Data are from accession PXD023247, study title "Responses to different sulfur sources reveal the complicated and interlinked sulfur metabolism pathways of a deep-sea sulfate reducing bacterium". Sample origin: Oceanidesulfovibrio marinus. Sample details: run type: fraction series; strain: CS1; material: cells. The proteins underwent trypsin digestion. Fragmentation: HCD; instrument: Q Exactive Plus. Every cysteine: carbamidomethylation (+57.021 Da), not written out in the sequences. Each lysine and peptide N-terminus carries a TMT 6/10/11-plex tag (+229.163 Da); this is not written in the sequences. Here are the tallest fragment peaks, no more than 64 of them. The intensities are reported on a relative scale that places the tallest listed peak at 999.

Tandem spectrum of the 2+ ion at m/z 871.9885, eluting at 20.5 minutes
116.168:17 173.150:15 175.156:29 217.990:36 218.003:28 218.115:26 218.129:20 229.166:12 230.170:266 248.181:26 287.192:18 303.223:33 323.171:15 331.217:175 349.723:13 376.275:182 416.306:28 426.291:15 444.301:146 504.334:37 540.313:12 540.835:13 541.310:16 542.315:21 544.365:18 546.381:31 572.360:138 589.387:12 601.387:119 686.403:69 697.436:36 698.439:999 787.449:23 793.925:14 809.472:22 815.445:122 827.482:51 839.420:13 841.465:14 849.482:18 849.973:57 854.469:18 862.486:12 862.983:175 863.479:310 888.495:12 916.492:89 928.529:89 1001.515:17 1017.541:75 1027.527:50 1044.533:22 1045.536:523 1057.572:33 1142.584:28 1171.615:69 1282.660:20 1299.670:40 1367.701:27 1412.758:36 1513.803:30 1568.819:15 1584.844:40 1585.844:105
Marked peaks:
y1 +K 376.275
y2 +Q 504.334
y3 +P 601.387
y4 +P 698.439
y5 +E 827.482
y6 +T 928.529
y7 +E 1057.572
y8 +N 1171.615
y9 +Q 1299.670
y10 +L 1412.758
b1 +T 331.217
b2 +L 444.301
b3 +Q 572.360
b4 +N 686.403
b5 +E 815.445
b6 +T 916.492
b7 +E 1045.536
b8 +P 1142.584
b10 +PQ 1367.701
y5-H2O 809.472
b2-H2O 426.291
b7-H2O 1027.527
a1 303.223
a2 416.306
a3 544.365
a5 787.449
a6 888.495
a7 1017.541
parent-H2O 2+ 862.983
parent-NH3 2+ 863.479
int. PPQ 323.171
tag ion 230.170
Match: TLQNETEPPQK (confidence 0.99)
Modified residues: only the fixed ones | Molecular formula: C70[13C]8H129N17[15N]2O25 | Intensity explained: 84% | Bonds covered: 10 of 10 | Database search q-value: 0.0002 | Protein match: Chaperone protein HtpG (htpG, A0ABX6NKX9) | Protein positions: 564-574 | Species: Oceanidesulfovibrio marinus